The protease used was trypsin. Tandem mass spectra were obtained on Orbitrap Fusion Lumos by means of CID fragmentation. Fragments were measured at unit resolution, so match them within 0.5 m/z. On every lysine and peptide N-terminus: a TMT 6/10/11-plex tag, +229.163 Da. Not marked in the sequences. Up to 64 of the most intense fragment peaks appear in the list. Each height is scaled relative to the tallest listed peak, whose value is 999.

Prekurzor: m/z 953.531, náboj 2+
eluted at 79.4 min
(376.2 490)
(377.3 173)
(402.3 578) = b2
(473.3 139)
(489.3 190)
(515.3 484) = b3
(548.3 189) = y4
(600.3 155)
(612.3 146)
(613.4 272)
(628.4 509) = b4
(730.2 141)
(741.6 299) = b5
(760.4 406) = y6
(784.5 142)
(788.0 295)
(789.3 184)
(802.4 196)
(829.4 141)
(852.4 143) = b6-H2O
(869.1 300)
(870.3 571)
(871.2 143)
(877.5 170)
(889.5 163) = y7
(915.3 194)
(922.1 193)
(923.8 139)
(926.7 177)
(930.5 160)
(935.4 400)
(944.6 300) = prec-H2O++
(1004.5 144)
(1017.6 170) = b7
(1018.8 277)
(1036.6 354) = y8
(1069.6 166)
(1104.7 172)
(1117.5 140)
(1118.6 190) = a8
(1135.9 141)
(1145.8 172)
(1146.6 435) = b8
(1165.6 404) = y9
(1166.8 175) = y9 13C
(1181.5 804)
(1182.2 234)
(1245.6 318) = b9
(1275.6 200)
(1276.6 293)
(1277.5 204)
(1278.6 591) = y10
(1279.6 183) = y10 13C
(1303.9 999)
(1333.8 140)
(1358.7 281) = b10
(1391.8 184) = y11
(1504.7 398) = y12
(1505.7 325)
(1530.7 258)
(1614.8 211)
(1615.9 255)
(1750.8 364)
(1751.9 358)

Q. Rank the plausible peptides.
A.
1. GDLIIEFEVIFPER (prob. 0.99)

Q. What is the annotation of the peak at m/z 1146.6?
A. At m/z 1146.6: b8, corresponding to the first 8 residues (GDLIIEFE), charge 1+.